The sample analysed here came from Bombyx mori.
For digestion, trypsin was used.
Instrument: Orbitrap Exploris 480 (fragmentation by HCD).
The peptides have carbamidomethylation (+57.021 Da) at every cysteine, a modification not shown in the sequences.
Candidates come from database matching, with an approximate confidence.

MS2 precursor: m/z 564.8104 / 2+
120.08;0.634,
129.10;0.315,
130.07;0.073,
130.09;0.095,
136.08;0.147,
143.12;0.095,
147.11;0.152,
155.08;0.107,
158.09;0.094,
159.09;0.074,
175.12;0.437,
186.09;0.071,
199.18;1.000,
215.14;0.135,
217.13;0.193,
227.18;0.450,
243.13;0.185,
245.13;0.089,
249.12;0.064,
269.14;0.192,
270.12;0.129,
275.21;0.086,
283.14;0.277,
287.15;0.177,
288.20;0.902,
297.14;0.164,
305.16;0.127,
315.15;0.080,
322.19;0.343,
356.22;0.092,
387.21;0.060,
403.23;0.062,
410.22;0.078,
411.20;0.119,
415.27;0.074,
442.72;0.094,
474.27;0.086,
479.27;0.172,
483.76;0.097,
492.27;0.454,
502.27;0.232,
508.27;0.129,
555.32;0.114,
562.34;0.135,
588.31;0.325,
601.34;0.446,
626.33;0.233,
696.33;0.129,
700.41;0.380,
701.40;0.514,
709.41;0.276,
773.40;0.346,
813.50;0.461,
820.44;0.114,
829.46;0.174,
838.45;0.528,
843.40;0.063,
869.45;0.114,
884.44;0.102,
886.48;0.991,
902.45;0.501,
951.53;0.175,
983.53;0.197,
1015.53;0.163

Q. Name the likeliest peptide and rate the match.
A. ILEFFGM[Oxidation]KK (prob. 99%)

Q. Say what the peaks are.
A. 120.08 = immonium F | 129.10 = y1-H2O | 130.09 = y1-NH3 | 147.11 = y1 | 199.18 = a2 | 227.18 = b2 | 275.21 = y2 | 305.16 = y5-NH3²⁺ | 356.22 = b3 | 387.21 = y6²⁺ | 415.27 = y4-CH4SO | 442.72 = y7-H2O²⁺ | 479.27 = y4 | 508.27 = y8²⁺ | 562.34 = y5-CH4SO | 626.33 = y5 | 709.41 = y6-CH4SO | 773.40 = y6 | 838.45 = y7-CH4SO | 884.44 = y7-H2O | 902.45 = y7 | 951.53 = y8-CH4SO | 1015.53 = y8
Further peaks fit a co-eluting peptide: FPGQLNADLR (2+), giving 175.12 = y1 | 245.13 = b2 | 288.20 = y2 | 403.23 = y3 | 474.27 = y4 | 588.31 = y5 | 701.40 = y6 | 829.46 = y7 | 843.40 = b8 | 886.48 = y8 | 983.53 = y9